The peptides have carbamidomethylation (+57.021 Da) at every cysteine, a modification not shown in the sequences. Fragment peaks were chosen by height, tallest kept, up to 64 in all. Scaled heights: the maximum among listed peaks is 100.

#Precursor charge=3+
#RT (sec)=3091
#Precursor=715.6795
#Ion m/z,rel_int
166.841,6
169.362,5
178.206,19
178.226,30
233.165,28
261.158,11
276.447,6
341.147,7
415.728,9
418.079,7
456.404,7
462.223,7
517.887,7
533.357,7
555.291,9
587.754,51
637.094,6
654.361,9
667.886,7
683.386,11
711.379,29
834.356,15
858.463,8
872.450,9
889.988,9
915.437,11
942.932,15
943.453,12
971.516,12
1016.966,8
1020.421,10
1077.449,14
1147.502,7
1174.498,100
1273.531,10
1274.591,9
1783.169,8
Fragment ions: a2 at 233.17, b2 at 261.16, y4 at 462.22, y11++ at 587.75, y7 at 834.36, b7 at 872.45, y17++ at 942.93, b8 at 971.52, y9 at 1020.42, y10 at 1077.45, y11 at 1174.50
Peptide call: IFGPSQK[+114.0429]VPGGEQEDAESR (90%)
Modifications: a diglycine remnant of ubiquitin on K7
Formula: C90H141N27O34
Calculated mass: 2144.0134 Da
Precursor error: +1.5 ppm
Intensity explained: 51%
Backbone bonds with an ion: 7 of 18
Organism: Homo sapiens
Peptide ends: one end was not made by the enzyme
Order not shown by the fragments: I1-F2, G3-K7, G11-E12, Q13-D15, A16-R19

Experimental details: The sample material stems from Homo sapiens. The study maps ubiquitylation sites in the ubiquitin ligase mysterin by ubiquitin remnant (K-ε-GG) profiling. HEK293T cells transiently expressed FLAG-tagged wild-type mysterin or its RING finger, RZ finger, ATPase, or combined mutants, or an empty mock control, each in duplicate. Digestion of the proteins employed trypsin. MS/MS on Orbitrap Fusion Lumos, fragmentation by HCD.